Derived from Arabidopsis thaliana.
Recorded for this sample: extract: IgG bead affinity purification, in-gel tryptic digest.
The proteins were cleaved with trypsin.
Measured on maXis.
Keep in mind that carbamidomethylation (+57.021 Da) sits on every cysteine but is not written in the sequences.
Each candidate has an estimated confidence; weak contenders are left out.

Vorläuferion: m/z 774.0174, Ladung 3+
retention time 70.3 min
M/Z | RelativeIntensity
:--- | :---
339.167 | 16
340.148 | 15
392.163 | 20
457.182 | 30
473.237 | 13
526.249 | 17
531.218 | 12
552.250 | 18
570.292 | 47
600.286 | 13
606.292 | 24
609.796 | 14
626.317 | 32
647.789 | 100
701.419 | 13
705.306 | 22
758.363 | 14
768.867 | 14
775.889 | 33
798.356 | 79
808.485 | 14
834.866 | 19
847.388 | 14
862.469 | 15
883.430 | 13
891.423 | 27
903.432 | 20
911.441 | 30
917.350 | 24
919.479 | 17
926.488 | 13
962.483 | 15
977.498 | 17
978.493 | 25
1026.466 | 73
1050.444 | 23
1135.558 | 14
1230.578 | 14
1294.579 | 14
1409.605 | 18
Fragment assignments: 647.789 is y11++ | 798.356 is b7 | 1026.466 is b9 | 570.292 is int PPFID | 626.317 is y6 | 457.182 is b4 | 911.441 is b8 | 1050.444 is y9 | 705.306 is y12++ | 392.163 is int PFM[Oxidation] | 903.432 is y8 | 1409.605 is y12 | 1294.579 is y11 | 1230.578 is y11-CH4SO | 473.237 is int PFID
Ranked matches:
1. DHGFPPFIDPFM[Oxidation]NYFSSTGK - fairly high, 90%
PTMs: oxidation on M12
Elemental formula: C109H146N24O31S
Share of listed intensity explained: 55%
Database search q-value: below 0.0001
Precursor neutral mass: 2319.030 Da